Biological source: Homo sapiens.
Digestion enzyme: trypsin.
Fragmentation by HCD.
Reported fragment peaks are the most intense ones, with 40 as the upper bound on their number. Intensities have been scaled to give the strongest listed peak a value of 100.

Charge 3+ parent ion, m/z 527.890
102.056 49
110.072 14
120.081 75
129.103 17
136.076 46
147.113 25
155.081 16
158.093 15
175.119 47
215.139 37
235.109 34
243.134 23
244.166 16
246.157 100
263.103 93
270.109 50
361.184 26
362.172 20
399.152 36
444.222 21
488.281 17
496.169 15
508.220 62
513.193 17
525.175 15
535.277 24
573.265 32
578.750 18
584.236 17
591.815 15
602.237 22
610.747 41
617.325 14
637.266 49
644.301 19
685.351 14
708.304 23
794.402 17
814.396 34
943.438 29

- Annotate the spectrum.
  imm E = 102.056 | imm F = 120.081 | int. PG = 155.081 | y1-NH3 = 158.093 | y1 = 175.119 | a2 = 235.109 | y2 = 246.157 | b2 = 263.103 | int. PGD = 270.109 | y3 = 361.184 | b3 = 362.172 | int. PGDE = 399.152 | y4-CH4SO = 444.222 | y4 = 508.220 | int. PGDEN = 513.193 | y5-CH4SO = 573.265 | y11-CH4SO++ = 578.750 | int. PGDENA = 584.236 | y11-NH3++ = 602.237 | y11++ = 610.747 | y5 = 637.266 | y6-CH4SO = 644.301 | y6 = 708.304

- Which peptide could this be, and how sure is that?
  FDVPGDENAEM(+15.99)DAR (very strong)